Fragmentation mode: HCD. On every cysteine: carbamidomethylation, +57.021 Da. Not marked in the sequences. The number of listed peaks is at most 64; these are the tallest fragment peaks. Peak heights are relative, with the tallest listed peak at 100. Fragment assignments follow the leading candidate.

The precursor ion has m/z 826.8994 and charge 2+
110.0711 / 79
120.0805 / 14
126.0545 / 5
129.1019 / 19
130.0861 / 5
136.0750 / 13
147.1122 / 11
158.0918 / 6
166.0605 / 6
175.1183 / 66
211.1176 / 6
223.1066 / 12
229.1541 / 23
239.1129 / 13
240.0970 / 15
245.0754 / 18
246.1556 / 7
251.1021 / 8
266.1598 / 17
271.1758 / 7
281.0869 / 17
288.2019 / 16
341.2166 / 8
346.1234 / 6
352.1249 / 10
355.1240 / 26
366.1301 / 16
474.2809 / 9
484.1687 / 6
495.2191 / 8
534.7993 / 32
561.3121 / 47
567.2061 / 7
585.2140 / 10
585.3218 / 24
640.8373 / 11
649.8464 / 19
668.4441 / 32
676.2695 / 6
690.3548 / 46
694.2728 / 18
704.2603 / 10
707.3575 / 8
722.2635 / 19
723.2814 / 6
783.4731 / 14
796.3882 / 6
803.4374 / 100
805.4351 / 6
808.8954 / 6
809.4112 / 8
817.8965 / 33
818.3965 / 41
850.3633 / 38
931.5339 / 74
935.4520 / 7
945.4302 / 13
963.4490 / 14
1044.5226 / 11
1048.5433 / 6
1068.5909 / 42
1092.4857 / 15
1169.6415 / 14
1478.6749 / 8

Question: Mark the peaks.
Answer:
110.0711 imm H
158.0918 y(1)-NH3+
175.1183 y(1)+
211.1176 TH-CO internal
239.1129 TH internal
240.0970 b(2)+
245.0754 DE internal
266.1598 HK internal
271.1758 y(2)-NH3+
288.2019 y(2)+
346.1234 DET internal
355.1240 b(3)+
474.2809 y(3)+
484.1687 b(4)+
534.7993 y(8)++
561.3121 y(4)+
567.2061 b(5)-H2O+
585.2140 b(5)+
585.3218 y(9)++
640.8373 y(10)-H2O++
649.8464 y(10)++
690.3548 y(5)+
704.2603 b(6)-H2O+
707.3575 y(11)++
803.4374 y(6)+
817.8965 parent-H2O++
818.3965 parent-NH3++
850.3633 b(7)+
931.5339 y(7)+
935.4520 a(8)+
945.4302 b(8)-H2O+
963.4490 b(8)+
1068.5909 y(8)+
1092.4857 b(9)+
1169.6415 y(9)+
1478.6749 b(12)+

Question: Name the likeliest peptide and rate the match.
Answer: (-17.03)-QQDETHKLESWLR [99%]

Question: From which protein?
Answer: Testis-expressed protein 10 (TEX10, Q9NXF1), residues 372 to 384.